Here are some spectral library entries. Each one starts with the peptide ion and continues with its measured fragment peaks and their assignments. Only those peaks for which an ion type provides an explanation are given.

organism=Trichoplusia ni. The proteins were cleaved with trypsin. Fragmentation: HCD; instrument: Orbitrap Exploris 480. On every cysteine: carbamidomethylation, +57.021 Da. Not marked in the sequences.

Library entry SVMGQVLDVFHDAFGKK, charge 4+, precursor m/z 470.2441
120.081 20 immonium F
129.102 42 y1-H2O
130.087 21 y1-NH3
147.113 23 y1
159.113 100 a2
186.087 20 internal GQ
186.123 18 internal GK
187.108 46 b2
215.102 12 internal DV
285.135 18 internal FH
317.129 37 internal MGQ
401.714 27 y7++
475.246 14 y8++
475.750 14 y8++ M+1
485.216 12 b5-H2O
524.782 15 y9++
582.295 50 y10++
638.839 52 y11++
665.361 28 y6
802.418 22 y7
949.491 26 y8
1163.592 15 y10
How sure: 0.99

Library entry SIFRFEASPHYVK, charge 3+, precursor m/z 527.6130
120.081 10 immonium F
129.102 11 y1-H2O
130.086 10 y1-NH3
136.076 10 immonium Y
147.113 15 y1
173.128 100 a2
201.123 9 b2
207.124 3 internal PH-CO
235.119 11 internal PH
246.181 7 y2
273.654 3 y4++
301.129 5 internal HY
322.181 9 y5++
398.182 4 internal PHY
409.243 12 y3
497.249 3 internal PHYV
498.602 2 y12+++
504.294 2 b4
546.305 8 y4
580.286 7 internal FRFE
586.795 7 b10++
643.356 11 y5
681.850 5 y11-H2O++
690.856 41 y11++
730.387 4 y6
747.398 4 y12++
752.409 3 a6
780.403 12 b6
801.423 4 y7
851.438 9 b7
910.479 4 a8
920.464 4 b8-H2O
938.472 11 b8
How sure: 0.99

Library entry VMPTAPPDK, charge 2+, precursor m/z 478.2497
129.102 44 y1-H2O
130.086 39 y1-NH3
141.102 4 internal AP-CO
147.113 41 y1
169.097 6 internal AP
171.113 14 internal PT-CO
181.097 8 internal PT-H2O
199.108 17 internal PT
203.121 80 a2
231.114 17 b2
252.134 8 internal PTA-H2O
262.140 9 y2
270.145 4 internal PTA
310.140 12 internal PPD
359.196 8 y3
363.195 82 y7++
367.197 5 internal PTAP
381.177 4 internal APPD
438.236 10 y4-H2O
456.245 100 y4
527.282 33 y5
579.279 5 internal PTAPPD
610.323 3 y6-H2O
628.330 38 y6
707.374 6 y7-H2O
725.383 59 y7
How sure: 0.99

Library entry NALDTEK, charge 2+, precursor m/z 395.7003
129.102 28 y1-H2O
130.086 31 y1-NH3
147.113 36 y1
158.092 89 a2
186.087 29 b2
199.072 9 internal DT-H2O
217.082 9 internal DT
229.117 11 internal LD
258.145 17 y2-H2O
276.155 17 y2
299.171 7 b3
377.203 47 y3
474.221 24 y4-H2O
492.230 100 y4
605.314 72 y5
676.350 46 y6
How sure: 0.99